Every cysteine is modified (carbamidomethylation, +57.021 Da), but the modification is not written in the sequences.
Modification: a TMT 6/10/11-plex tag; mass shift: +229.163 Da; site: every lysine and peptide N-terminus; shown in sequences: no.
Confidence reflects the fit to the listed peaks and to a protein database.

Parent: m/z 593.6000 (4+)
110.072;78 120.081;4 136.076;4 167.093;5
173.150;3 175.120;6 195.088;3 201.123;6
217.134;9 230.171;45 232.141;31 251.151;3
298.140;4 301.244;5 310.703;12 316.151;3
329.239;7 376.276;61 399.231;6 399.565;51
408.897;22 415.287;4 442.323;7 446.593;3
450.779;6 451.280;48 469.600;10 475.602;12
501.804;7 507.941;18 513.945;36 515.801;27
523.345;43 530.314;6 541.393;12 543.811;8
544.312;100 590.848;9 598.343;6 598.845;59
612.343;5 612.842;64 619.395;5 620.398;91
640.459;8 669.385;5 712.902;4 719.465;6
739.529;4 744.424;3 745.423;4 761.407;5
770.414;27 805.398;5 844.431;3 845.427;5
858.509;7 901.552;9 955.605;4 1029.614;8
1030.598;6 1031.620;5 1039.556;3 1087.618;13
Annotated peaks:
544.312,b6^2
620.398,y3
110.072,imm(H)
612.842,b7^2
376.276,y1
451.280,b4^2
230.171,tag ion
523.345,y2
513.945,b10^3
515.801,b5^2
770.414,b10^2
408.897,b7^3
1087.618,b6
475.602,b9^3
310.703,y3^2
901.552,b4
640.459,b2-18
719.465,y4
1030.598,b5
201.123,LS internal
669.385,b8^2
761.407,b10-18^2
167.093,GH-28 internal
120.081,imm(F)
298.140,LSD-18 internal
712.902,b9^2
195.088,GH internal
316.151,LSD internal
446.593,b8^3
251.151,HL internal
Top candidate: KAQDEGHLSDIVPFK - 99%
Elemental formula: C99[13C]12H178N23[15N]3O30
Matched intensity: 69%
Bond coverage: 11 of 14
From protein: Trifunctional enzyme subunit beta, mitochondrial (Hadhb, Q99JY0)
Protein positions: 255-269
Taxon: Mus musculus
Precursor neutral mass: 2370.371 Da
Residues the ladder does not order: K1-D4
Likely interfering peptide: VLVVVTDGR, 2+, precursor 593.87. Ions: y1 175.120, y2 232.141, b2 442.323, b3 541.393, b5 739.529, y7 745.423, y8 858.509, b7 955.605

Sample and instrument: The sample comes from Mus musculus. The sample: material: skeletal muscle. Digestion enzyme: trypsin. Note that the instrument was Q Exactive HF.